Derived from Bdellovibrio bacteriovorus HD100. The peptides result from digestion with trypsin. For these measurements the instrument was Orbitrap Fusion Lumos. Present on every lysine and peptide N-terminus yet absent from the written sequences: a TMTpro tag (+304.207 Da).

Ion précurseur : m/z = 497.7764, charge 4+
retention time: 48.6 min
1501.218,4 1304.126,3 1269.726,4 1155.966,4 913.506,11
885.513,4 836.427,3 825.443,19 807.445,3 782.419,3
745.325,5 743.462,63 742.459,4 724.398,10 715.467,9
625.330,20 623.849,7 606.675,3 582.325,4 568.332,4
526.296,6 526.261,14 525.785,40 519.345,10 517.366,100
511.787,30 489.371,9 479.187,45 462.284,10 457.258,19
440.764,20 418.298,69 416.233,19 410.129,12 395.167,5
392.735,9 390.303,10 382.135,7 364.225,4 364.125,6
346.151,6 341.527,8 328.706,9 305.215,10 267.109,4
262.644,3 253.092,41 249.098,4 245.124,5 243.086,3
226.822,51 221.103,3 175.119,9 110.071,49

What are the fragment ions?
mz,ion
175.119,y_1
526.261,y_4
625.330,y_5
724.398,y_6
825.443,y_7
418.298,b_1
519.345,b_2
328.706,b_3^2
364.225,b_4^2
392.735,b_5^2
913.506,b_6
457.258,b_6^2
525.785,b_7^2
582.325,b_8^2
245.124,y_2-NH3
623.849,b_9-H2O^2
390.303,a_1
885.513,a_6
395.167,int HAGE
110.071,immonium H
305.215,whole tag

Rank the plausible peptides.
ITHAGEHITVVTYSR
How sure: 0.99

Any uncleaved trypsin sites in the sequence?
Zero.

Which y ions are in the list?
y1, y4, y5, y6 and y7.